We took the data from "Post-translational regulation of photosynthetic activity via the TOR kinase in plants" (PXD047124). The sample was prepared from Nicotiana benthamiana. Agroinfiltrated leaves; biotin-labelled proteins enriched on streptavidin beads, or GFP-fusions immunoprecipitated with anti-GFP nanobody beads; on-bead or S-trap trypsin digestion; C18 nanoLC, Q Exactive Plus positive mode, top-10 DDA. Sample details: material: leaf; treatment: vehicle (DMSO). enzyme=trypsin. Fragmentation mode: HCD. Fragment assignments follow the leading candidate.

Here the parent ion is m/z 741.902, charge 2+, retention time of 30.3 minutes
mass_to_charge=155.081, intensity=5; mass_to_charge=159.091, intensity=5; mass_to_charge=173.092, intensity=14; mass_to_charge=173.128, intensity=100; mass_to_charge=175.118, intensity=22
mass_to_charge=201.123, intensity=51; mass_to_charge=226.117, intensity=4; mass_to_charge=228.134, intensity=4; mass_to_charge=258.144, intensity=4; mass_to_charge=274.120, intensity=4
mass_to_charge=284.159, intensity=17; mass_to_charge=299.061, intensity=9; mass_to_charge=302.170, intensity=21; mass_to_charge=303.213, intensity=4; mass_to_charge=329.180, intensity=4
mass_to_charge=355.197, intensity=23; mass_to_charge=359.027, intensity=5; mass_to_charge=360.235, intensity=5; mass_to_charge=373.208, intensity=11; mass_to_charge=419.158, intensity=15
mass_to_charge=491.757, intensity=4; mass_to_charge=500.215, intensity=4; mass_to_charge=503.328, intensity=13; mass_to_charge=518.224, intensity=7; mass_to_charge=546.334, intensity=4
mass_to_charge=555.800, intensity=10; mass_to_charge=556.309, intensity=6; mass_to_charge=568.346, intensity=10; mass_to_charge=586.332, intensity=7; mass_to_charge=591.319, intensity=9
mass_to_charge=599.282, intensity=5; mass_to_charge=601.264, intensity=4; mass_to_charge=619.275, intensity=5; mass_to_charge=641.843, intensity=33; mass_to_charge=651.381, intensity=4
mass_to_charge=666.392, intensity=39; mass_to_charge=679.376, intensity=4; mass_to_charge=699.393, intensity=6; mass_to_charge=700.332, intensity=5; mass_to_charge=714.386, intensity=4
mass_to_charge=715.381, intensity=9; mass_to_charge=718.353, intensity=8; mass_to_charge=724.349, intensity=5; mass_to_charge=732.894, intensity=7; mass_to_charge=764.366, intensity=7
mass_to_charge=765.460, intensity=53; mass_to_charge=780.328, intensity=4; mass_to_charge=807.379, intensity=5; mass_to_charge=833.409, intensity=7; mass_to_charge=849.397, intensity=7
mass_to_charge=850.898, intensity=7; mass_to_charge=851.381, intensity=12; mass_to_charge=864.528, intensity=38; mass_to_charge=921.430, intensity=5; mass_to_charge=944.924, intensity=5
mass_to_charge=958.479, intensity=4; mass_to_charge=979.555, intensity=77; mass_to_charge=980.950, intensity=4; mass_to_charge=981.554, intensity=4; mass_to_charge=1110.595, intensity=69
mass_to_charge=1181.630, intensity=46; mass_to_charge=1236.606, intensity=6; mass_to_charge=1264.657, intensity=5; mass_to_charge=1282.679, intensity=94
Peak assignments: 155.08 is int(TA-H2O); 173.09 is int(TA); 173.13 is a2; 175.12 is y1; 201.12 is b2; 284.16 is b3-H2O; 302.17 is b3; 303.21 is y2; 355.20 is b4-H2O; 373.21 is b4; 419.16 is int(TAMD); 503.33 is y4; 555.80 is y9 2+; 591.32 is y10 2+; 601.26 is b6-H2O; 619.28 is b6; 641.84 is y11 2+; 666.39 is y5; 700.33 is b7-H2O; 732.89 is precursor-H2O 2+; 765.46 is y6; 864.53 is y7; 979.56 is y8; 1110.60 is y9; 1181.63 is y10; 1264.66 is y11-H2O; 1282.68 is y11
Sequence: TVTAMDVVYSLKR - 99%
Theoretical neutral mass: 1481.7912 Da
Intensity explained: 79%
Precursor neutral mass: 1481.789 Da
Order not fixed by the main ion series: T1-V2, S10-L11